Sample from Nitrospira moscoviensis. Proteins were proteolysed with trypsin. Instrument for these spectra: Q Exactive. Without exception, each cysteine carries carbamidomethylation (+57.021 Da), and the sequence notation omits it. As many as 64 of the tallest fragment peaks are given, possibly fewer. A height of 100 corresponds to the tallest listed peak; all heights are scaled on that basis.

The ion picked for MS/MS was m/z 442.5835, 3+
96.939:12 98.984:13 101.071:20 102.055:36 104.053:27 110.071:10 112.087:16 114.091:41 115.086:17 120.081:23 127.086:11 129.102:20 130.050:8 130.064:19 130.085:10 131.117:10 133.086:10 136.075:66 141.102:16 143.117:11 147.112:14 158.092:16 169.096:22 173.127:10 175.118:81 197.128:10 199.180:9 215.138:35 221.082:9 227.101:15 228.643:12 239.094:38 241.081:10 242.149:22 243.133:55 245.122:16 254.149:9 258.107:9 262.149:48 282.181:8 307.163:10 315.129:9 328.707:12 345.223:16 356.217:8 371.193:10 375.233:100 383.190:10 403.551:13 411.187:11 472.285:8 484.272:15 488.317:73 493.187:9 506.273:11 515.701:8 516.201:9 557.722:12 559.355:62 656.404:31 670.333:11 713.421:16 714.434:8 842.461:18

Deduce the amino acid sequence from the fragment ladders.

Precursor record: m/z 442.5835 | charge 3+ | neutral mass 1324.729 Da.

y ladder from the C-terminus, baseline water + proton = 19.018:
y1 175.118: +156.100 = R
y2 262.149: +87.031 = S
y3 375.233: +113.084 = L/I
y4 488.317: +113.084 = L/I
y5 559.355: +71.038 = A
y6 656.404: +97.049 = P
y7 713.421: +57.017 = G
y8 842.461: +129.040 = E
The last y ion falls 483.27 short of MH+, which corresponds to an unresolved gap

b ladder as read from the N-terminus, with a proton (1.007) as the base:
b2 243.133: +242.126 = a gap consistent with E + L/I, or K + N
b3 356.217: +113.084 = L/I
b4 484.272: +128.055 = Q
b 670.333: +186.061 = a gap consistent with W, or A + D, or E + G

Putting the steps together: <242.126>LQEGPALLSR. This is not a full sequence. Each L may be isoleucine.

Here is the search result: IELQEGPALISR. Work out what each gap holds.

242.126 = IE (calculated 242.127)
Total: 1324.735 Da calculated, 1324.729 Da from the precursor.

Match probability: 0.99
Assignments: 101.071 is Imm-Q, 102.055 is Imm-E, 112.087 is Imm-R-NH3, 141.102 is int PA-CO, 158.092 is y1-NH3, 169.096 is int PA, 175.118 is y1, 215.138 is a2, 242.149 is int LQ, 243.133 is b2, 245.122 is y2-NH3, 258.107 is int QE, 262.149 is y2, 282.181 is int PAL, 315.129 is int QEG, 328.707 is y6²⁺, 356.217 is b3, 371.193 is int ELQ, 375.233 is y3, 484.272 is b4, 488.317 is y4, 559.355 is y5, 656.404 is y6, 670.333 is b6, 713.421 is y7, 842.461 is y8